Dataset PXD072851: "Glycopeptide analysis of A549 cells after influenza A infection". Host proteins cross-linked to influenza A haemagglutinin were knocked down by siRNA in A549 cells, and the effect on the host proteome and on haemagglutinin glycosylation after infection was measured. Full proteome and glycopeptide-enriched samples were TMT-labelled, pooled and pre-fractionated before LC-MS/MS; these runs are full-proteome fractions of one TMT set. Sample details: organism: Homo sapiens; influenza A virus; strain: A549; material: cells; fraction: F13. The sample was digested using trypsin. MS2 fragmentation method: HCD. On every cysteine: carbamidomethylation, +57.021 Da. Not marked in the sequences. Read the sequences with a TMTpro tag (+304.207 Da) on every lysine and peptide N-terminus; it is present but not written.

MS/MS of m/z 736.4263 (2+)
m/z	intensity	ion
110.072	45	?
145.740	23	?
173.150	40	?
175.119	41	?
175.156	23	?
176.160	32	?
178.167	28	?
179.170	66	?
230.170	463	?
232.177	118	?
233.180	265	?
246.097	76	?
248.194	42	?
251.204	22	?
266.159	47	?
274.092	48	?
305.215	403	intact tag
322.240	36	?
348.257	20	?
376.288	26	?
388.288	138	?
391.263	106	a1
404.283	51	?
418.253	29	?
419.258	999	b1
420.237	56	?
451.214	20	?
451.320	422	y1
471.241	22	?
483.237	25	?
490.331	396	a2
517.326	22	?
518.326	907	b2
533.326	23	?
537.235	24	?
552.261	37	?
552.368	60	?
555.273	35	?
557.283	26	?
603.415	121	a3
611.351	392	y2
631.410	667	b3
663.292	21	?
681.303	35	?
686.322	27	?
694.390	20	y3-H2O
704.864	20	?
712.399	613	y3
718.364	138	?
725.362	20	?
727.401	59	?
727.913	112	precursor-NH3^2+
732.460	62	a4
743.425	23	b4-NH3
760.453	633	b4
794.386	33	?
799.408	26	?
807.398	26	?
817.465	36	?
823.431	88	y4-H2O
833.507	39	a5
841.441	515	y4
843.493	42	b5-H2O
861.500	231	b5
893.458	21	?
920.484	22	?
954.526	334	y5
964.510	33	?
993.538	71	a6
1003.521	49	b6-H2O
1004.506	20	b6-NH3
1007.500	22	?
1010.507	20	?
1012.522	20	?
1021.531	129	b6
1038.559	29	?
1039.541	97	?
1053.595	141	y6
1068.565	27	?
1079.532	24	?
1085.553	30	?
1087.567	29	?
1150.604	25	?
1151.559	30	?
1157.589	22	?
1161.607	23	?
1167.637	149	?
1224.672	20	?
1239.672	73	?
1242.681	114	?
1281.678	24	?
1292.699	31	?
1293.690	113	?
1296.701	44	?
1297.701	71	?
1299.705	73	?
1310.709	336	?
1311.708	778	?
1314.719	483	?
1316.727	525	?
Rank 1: NVIETCK
Conf.: near certain, 99%
Mods: only the fixed ones
Calculated mass: 1470.8361 Da
Mass error: +1.3 ppm
Share of listed intensity explained: 57%
Bond coverage: 6 of 6
Species: Homo sapiens